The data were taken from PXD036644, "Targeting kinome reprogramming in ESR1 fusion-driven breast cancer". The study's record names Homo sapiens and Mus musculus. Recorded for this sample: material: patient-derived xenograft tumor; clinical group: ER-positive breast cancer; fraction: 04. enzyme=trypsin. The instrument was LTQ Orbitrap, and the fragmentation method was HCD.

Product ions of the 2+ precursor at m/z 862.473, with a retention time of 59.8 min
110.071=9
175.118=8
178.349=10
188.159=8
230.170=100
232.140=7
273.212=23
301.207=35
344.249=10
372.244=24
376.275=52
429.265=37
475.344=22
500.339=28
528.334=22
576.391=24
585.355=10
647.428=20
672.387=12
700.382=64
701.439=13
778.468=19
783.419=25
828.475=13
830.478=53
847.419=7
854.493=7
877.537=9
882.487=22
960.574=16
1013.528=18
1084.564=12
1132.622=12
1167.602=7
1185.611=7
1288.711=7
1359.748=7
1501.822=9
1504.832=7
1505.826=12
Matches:
- [TMT6plex]-AAGVGDM[Oxidation]VMATVK[TMT6plex] (confidence 99%)
Mods: a TMT 6/10/11-plex tag on the N-terminus, oxidation on M7 and a TMT 6/10/11-plex tag on K13
Matched intensity: 87%
Bonds covered: 12 of 12
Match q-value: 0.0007
Protein match: Large ribosomal subunit protein uL14 (RPL23, P62829)
Neutral mass: 1722.931 Da
Specificity: one end was not made by the enzyme
Order not fixed by the main ion series: none
Annotated peaks: 230.170 (intact tag) | 273.212 (a(1)) | 301.207 (b(1)) | 344.249 (a(2)) | 372.244 (b(2)) | 376.275 (y(1)) | 429.265 (b(3)) | 475.344 (y(2)) | 500.339 (a(4)) | 528.334 (b(4)) | 576.391 (y(3)) | 585.355 (b(5)) | 647.428 (y(4)) | 672.387 (a(6)) | 700.382 (b(6)) | 778.468 (y(5)) | 783.419 (b(7)-CH4SO) | 830.478 (parent-CH4SO²⁺) | 847.419 (b(7)) | 877.537 (y(6)) | 882.487 (b(8)-CH4SO) | 960.574 (y(7)-CH4SO) | 1013.528 (b(9)-CH4SO) | 1084.564 (b(10)-CH4SO) | 1132.622 (y(9)-CH4SO) | 1185.611 (b(11)-CH4SO) | 1288.711 (y(11)-CH4SO) | 1359.748 (y(12)-CH4SO)